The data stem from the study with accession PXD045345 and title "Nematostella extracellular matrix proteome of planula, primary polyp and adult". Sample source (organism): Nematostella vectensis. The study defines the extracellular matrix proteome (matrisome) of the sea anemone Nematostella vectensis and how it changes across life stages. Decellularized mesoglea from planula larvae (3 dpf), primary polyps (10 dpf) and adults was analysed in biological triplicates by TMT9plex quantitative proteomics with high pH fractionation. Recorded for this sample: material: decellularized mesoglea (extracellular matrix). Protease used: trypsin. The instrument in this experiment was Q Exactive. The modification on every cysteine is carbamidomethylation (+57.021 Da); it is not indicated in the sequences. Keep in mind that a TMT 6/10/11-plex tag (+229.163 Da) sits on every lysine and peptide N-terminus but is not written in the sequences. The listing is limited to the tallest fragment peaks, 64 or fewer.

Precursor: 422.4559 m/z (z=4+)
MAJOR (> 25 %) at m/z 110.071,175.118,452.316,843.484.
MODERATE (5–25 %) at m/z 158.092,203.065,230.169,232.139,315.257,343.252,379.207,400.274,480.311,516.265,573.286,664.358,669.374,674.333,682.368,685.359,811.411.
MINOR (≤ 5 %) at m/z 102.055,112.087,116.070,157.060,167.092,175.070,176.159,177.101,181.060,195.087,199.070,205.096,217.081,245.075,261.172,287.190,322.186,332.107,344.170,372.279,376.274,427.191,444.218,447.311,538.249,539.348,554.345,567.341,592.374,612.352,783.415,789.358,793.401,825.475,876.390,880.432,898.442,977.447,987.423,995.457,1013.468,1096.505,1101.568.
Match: LHSDESDTGHGFR, 99%
Modifications: only the fixed ones
Formula: C68[13C]4H108N21[15N]O25
Bonds covered: 12 of 12
Residues whose order the peaks leave open: none
Assigned peaks:
* 102.055 = imm(E)
* 110.071 = imm(H)
* 112.087 = imm(R-NH3)
* 158.092 = y1-NH3
* 167.092 = internal GH-CO
* 175.070 = internal SD-CO
* 175.118 = y1
* 177.101 = internal GF-CO
* 195.087 = internal GH
* 199.070 = internal ES-H2O
* 203.065 = internal SD
* 205.096 = internal GF
* 217.081 = internal ES
* 230.169 = whole tag
* 245.075 = internal DE
* 315.257 = a1
* 322.186 = y2
* 332.107 = internal SDE
* 343.252 = b1
* 379.207 = y3
* 452.316 = a2
* 480.311 = b2
* 516.265 = y4
* 539.348 = a3
* 567.341 = b3
* 573.286 = y5
* 664.358 = b4-H2O
* 674.333 = y6
* 682.368 = b4
* 783.415 = a5
* 789.358 = y7
* 793.401 = b5-H2O
* 811.411 = b5
* 876.390 = y8
* 880.432 = b6-H2O
* 898.442 = b6
* 987.423 = y9-H2O
* 995.457 = b7-H2O
* 1013.468 = b7
* 1096.505 = b8-H2O